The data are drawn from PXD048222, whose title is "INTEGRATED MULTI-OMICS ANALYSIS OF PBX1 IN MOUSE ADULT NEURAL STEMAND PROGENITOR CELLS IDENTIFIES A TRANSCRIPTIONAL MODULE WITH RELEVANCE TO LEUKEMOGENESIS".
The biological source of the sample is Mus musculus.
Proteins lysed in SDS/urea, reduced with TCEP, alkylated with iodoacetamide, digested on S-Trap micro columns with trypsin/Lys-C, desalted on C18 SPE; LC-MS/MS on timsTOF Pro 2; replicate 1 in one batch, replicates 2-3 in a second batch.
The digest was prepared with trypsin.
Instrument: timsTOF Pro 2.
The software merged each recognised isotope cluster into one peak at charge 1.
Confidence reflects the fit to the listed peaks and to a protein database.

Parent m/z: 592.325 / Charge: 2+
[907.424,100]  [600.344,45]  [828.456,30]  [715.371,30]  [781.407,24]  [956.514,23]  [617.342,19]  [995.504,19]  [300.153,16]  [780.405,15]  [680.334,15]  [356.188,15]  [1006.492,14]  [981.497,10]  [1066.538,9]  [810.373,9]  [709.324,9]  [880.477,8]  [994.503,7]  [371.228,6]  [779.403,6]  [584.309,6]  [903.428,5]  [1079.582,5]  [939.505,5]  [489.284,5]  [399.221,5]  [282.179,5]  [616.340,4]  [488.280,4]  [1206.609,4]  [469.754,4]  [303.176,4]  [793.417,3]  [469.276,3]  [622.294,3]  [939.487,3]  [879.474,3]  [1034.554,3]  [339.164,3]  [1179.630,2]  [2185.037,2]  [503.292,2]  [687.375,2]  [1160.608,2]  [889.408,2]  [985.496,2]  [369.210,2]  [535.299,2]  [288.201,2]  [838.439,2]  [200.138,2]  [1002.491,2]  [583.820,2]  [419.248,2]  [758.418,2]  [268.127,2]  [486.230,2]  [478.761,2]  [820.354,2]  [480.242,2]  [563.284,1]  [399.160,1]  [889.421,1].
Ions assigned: 288.201 = y2, 715.371 = y6, 828.456 = y7, 956.514 = y8, 478.761 = y8(2+), 356.188 = b3, 469.276 = b4, 939.487 = y8-NH3, 469.754 = y8-H2O(2+), 339.164 = b3-NH3, 200.138 = a2
First choice: LNQLNTPDLR
Match confidence: 0.55
Close rivals: NIQHTDKLSK 0.20; LQNLNTPDLR 0.05